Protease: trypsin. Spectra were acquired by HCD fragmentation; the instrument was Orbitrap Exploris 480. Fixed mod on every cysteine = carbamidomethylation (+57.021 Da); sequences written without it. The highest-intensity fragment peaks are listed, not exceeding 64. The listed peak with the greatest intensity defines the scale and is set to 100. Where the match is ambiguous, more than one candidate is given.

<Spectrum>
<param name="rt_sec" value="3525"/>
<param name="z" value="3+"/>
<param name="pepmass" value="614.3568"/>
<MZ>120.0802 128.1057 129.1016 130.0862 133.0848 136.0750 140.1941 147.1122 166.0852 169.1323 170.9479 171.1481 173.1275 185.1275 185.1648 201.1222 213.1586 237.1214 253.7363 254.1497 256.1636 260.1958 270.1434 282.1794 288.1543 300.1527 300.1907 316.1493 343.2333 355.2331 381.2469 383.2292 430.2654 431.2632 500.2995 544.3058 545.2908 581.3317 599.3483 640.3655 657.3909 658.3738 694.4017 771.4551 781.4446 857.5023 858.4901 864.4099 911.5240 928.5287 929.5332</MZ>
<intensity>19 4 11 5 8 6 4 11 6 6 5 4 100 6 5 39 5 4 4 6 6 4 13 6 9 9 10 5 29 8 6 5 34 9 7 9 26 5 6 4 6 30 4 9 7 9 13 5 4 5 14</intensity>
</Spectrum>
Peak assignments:
* 147.1122 = y1 +K
* 343.2333 = y3 +PV
* 430.2654 = y4 +S
* 545.2908 = y5 +N(deam)
* 658.3738 = y6 +L
* 771.4551 = y7 +L
* 858.4901 = y8 +S
* 929.5332 = y9 +A
* 201.1222 = b2 +SL
* 288.1543 = b3 +S
* 500.2995 = b5 +IV
* 129.1016 = y1-H2O
* 130.0862 = y1-NH3
* 640.3655 = y6-H2O
* 911.5240 = y9-H2O
* 270.1434 = b3-H2O
* 383.2292 = b4-H2O
* 781.4446 = b8-H2O
* 173.1275 = a2
* 185.1275 = int. AL
* 185.1648 = int. IV-CO
* 213.1586 = int. IV
* 256.1636 = int. ALA
* 282.1794 = int. SIV-H2O
* 300.1527 = int. VEA
* 300.1907 = int. SIV
* 316.1493 = int. LN(deam)S
Top candidate: SLSIVVEALASLLN(deam)SPVK
P(correct): 98%
Could also be: none
Theoretical neutral mass: 1840.0557 Da
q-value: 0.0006